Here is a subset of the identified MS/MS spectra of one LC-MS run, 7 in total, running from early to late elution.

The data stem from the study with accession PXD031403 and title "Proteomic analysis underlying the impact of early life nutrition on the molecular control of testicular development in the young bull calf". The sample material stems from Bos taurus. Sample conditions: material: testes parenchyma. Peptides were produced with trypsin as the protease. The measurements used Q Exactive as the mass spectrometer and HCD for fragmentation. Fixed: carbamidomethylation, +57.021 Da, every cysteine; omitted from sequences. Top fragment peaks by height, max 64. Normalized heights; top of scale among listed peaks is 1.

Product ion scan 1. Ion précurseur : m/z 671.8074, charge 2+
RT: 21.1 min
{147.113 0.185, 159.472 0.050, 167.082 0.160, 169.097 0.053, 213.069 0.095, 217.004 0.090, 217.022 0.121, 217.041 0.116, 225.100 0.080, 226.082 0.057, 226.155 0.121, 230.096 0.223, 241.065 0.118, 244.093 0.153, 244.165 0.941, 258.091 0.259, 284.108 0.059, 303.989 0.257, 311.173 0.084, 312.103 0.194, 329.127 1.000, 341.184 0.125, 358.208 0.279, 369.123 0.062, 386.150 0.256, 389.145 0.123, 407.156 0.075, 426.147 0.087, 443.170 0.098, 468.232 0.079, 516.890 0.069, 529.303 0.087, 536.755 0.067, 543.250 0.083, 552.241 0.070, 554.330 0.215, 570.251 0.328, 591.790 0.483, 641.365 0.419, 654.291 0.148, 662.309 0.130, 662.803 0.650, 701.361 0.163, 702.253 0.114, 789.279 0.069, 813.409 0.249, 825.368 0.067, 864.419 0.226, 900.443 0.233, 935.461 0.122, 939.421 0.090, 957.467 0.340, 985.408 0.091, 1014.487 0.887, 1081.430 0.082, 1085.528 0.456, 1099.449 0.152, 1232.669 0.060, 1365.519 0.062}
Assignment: CPAGGSGDSPVNPK
How sure: 0.99
Alternatives: nothing close
Protein: Biorientation of chromosomes in cell division 1 like 1 (BOD1L1, A0AAA9T5M5)
Labelled peaks:
y1: 147.113
int. PA: 169.097
y2-H2O: 226.155
a2: 230.096
y2: 244.165
b2: 258.091
int. PVN: 311.173
b3: 329.127
y3-NH3: 341.184
y3: 358.208
b4: 386.150
b5: 443.170
y5: 554.330
y13++: 591.790
y6: 641.365
p-H2O++: 662.803
b8: 702.253
b9: 789.279
y8: 813.409
y9: 900.443
y10: 957.467
b11: 985.408
y11: 1014.487
b12-H2O: 1081.430
y12: 1085.528
b12: 1099.449

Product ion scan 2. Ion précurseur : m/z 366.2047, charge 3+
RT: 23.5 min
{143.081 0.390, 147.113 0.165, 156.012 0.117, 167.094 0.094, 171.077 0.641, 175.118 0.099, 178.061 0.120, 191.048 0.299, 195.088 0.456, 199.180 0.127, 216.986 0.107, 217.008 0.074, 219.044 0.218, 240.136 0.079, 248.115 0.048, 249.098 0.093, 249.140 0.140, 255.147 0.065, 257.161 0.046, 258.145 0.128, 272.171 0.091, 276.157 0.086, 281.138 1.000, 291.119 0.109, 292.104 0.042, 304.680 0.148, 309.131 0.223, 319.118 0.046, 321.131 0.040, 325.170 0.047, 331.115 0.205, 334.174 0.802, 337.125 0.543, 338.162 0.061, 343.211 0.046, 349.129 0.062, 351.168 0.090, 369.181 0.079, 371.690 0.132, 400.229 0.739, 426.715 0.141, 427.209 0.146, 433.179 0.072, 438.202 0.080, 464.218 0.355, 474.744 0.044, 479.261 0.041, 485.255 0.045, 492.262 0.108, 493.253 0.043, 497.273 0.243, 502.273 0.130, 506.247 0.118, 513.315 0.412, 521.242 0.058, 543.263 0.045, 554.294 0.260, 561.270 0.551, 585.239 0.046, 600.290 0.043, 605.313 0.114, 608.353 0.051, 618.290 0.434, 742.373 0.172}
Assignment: LLQHVTEEK
How sure: 0.90
Alternatives: nothing close
Protein: Ribonuclease H2 subunit B (RNASEH2B, Q3ZBI3)
Labelled peaks:
y1: 147.113
a2: 199.180
y2-H2O: 258.145
y2: 276.157
y6++: 371.690
y7-H2O++: 426.715
y7-NH3++: 427.209
y8++: 492.262
y4: 506.247
y5: 605.313
y6: 742.373

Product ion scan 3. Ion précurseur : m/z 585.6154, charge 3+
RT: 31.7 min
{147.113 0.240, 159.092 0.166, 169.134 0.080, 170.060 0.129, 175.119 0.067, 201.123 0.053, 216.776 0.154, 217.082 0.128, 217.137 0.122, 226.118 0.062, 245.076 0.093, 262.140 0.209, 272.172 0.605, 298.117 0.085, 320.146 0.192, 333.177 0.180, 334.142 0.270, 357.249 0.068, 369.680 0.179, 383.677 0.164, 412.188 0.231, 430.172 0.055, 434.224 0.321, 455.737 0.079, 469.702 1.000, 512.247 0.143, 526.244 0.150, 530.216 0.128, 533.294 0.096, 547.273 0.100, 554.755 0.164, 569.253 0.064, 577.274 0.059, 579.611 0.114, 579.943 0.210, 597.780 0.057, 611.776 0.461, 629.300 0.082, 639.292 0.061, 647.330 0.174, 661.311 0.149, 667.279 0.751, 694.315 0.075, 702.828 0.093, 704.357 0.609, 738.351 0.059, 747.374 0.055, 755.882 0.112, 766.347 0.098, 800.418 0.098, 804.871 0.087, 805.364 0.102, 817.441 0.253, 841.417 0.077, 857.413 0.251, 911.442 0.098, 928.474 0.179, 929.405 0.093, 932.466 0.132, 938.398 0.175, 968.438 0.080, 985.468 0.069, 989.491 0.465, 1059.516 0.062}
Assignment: DEERHVGDLGNVTADK
How sure: 0.99
Alternatives: nothing close
Labelled peaks:
y1: 147.113
int. VT: 201.123
a2: 217.082
b2: 245.076
y2: 262.140
y3: 333.177
b5++: 334.142
b6++: 383.677
b7++: 412.188
y4: 434.224
b8++: 469.702
b9++: 526.244
b4: 530.216
y5: 533.294
y15+++: 547.273
b10++: 554.755
p-H2O+++: 579.611
p-NH3+++: 579.943
b11++: 611.776
y6: 647.330
b12++: 661.311
b5: 667.279
b13-H2O++: 702.828
y7: 704.357
b14-H2O++: 738.351
y14-NH3++: 747.374
y14++: 755.882
b6: 766.347
y8-NH3: 800.418
b15++: 804.871
b7-H2O: 805.364
y8: 817.441
y9: 932.466
b8: 938.398
y10: 989.491

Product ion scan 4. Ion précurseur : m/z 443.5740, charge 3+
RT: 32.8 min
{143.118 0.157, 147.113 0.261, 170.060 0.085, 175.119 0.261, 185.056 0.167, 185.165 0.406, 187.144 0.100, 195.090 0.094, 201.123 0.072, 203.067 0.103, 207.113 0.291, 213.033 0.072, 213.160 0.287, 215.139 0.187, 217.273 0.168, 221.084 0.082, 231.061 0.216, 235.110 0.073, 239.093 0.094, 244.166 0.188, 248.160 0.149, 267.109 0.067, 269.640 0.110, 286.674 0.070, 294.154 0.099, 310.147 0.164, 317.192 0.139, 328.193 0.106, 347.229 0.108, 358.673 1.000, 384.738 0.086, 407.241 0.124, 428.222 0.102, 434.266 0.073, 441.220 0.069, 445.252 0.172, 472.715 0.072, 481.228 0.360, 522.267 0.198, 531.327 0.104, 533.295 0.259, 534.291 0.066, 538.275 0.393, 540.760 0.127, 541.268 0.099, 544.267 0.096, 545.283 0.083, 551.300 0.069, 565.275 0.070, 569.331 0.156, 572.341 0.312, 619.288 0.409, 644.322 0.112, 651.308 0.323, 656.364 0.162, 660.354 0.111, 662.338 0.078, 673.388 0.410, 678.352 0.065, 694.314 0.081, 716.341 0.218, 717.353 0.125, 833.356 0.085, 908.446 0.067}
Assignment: GHVLPSSIPHER
How sure: 0.90
Alternatives: nothing close
Protein: Regulatory factor X5 (RFX5, E1BGG6)
Labelled peaks:
y1: 175.119
b2: 195.090
y4++: 269.640
b3: 294.154
b4: 407.241
y3: 441.220
y4: 538.275
b7-H2O: 660.354
b7: 678.352

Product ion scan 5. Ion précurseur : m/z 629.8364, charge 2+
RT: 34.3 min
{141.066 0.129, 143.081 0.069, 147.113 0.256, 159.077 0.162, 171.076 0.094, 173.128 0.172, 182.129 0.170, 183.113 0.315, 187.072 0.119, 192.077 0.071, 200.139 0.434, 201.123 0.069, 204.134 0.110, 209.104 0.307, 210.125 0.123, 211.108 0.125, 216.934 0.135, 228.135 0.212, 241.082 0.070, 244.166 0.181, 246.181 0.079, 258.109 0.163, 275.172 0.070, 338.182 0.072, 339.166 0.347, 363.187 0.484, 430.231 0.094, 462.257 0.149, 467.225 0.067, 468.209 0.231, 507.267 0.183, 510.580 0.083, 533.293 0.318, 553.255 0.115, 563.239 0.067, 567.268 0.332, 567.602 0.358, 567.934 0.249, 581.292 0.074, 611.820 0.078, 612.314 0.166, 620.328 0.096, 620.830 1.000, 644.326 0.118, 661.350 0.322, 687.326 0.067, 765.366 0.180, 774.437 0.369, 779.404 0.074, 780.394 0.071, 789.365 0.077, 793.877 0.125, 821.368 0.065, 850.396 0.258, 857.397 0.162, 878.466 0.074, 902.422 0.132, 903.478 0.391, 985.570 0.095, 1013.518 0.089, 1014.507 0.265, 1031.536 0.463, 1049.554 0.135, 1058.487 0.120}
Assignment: QVQELQAVSEK
How sure: 0.99
Alternatives: nothing close
Protein: Golgin B1 (GOLGB1, A0AAA9SMB5)
Labelled peaks:
y1: 147.113
a2: 200.139
b2-H2O: 210.125
b2-NH3: 211.108
b2: 228.135
int. QE: 258.109
b3-H2O: 338.182
b3-NH3: 339.166
y3: 363.187
y4: 462.257
b4-H2O: 467.225
b4-NH3: 468.209
y9-H2O++: 507.267
y5: 533.293
b5-NH3: 581.292
p-H2O++: 620.830
y6-NH3: 644.326
y6: 661.350
y7: 774.437
b7-H2O: 779.404
b7-NH3: 780.394
b8-H2O: 878.466
y8: 903.478
y9-H2O: 1013.518
y9-NH3: 1014.507
y9: 1031.536

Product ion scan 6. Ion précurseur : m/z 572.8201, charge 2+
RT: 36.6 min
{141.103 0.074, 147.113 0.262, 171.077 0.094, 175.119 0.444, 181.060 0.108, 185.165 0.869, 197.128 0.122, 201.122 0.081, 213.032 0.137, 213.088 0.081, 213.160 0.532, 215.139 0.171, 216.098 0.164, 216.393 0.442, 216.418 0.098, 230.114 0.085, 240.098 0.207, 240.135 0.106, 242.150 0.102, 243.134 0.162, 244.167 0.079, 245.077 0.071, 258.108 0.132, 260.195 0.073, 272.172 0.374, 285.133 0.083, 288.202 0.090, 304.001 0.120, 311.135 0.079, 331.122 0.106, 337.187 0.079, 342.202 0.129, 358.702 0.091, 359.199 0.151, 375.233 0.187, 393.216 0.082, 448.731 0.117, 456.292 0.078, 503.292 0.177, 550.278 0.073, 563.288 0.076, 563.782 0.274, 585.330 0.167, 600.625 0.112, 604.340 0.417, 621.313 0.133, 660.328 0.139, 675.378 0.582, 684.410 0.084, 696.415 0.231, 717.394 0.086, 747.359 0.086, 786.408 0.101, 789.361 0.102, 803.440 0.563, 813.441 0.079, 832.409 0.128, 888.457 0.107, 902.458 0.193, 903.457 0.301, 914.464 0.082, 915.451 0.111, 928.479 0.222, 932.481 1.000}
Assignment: VLEQATQSLR
How sure: 0.99
Alternatives: nothing close
Protein: Dymeclin (DYM, E1BE17)
Labelled peaks:
y1: 175.119
a2: 185.165
int. SL: 201.122
b2: 213.160
int. LE-CO: 215.139
int. QS: 216.098
int. TQ: 230.114
int. EQ-H2O: 240.098
int. LE: 243.134
int. EQ: 258.108
y2: 288.202
b3: 342.202
y3: 375.233
y7-H2O++: 393.216
y4: 503.292
y5: 604.340
y6: 675.378
y7-NH3: 786.408
y7: 803.440
y8-H2O: 914.464
y8-NH3: 915.451
y8: 932.481

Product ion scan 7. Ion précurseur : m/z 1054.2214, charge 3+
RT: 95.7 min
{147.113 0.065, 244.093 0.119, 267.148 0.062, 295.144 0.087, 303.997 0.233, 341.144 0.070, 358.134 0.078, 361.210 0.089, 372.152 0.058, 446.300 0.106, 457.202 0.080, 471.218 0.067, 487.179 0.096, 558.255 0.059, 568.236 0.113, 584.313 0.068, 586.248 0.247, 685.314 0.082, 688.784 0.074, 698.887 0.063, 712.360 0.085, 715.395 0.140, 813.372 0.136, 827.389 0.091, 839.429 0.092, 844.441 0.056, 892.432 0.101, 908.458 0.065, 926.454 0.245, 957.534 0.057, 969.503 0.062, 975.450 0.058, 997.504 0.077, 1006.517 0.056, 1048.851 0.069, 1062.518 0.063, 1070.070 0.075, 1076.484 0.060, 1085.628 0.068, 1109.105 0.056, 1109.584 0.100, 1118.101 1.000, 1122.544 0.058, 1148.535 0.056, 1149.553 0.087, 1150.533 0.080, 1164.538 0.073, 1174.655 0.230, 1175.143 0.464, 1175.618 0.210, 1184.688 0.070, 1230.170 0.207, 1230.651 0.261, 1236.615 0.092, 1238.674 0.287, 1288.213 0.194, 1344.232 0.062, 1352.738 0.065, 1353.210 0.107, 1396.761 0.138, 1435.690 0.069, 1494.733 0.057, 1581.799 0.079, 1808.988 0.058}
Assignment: VDGGGAEVQLPSLEGGLNAPDVKLEGPDVSLK
How sure: 0.90
Alternatives: nothing close
Protein: AHNAK nucleoprotein (AHNAK, A0A3Q1NE82)
Labelled peaks:
y1: 147.113
int. EGG: 244.093
y4: 446.300
b6: 457.202
a7: 558.255
b7-H2O: 568.236
b7: 586.248
b8: 685.314
y13++: 698.887
y7: 715.395
b9: 813.372
y8: 844.441
b10-H2O: 908.458
b10: 926.454
y9: 957.534
y19++: 969.503
y10: 1085.628
y22-H2O++: 1109.105
y22-NH3++: 1109.584
y22++: 1118.101
y23++: 1174.655
y11: 1184.688
y24-NH3++: 1230.170
y24++: 1238.674
y25++: 1288.213
y26-NH3++: 1344.232
y26++: 1352.738
y13: 1396.761
y18: 1808.988